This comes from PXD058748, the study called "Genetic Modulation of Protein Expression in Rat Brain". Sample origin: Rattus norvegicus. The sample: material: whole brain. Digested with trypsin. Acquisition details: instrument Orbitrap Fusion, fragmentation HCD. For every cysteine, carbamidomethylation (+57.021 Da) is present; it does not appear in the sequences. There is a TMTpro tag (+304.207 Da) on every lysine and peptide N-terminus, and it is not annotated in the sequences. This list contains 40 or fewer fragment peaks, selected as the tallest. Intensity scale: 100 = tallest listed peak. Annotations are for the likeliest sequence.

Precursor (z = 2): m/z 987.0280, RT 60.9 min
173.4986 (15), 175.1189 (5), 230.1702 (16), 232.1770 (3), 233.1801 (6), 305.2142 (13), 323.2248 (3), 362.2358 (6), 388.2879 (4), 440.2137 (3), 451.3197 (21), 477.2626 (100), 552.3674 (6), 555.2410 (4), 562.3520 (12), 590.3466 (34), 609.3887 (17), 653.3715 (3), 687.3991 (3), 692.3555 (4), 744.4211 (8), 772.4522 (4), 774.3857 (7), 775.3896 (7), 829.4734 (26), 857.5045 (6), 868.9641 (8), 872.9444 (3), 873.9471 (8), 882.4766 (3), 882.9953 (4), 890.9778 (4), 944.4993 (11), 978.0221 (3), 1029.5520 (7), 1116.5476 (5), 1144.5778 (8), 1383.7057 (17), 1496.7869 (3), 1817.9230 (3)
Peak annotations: 451.32: y1+ +K, 552.37: y2+ +T, 609.39: y3+ +G, 772.45: y4+ +Y, 829.47: y5+ +G, 944.50: y6+ +D, 1116.55: y8+ +GD, 1383.71: y11+ +PGL, 692.36: y11++, 1496.79: y12+ +I, 362.24: b1+ +G, 477.26: b2+ +D, 590.35: b3+ +I, 687.40: b4+ +P, 744.42: b5+ +G, 857.50: b6+ +L, 1029.55: b8+ +GD, 1144.58: b9+ +D, 562.35: a3+, 978.02: p-H2O++, 440.21: internal PGLGD, 555.24: internal PGLGDD, 305.21: whole tag
Top candidate: GDIPGLGDDGYGTK
Probability correct: 99%
PTMs: only the fixed ones
Monoisotopic mass: 1972.0399 Da
Explained intensity: 76%
Cleavages seen: 12 of 13
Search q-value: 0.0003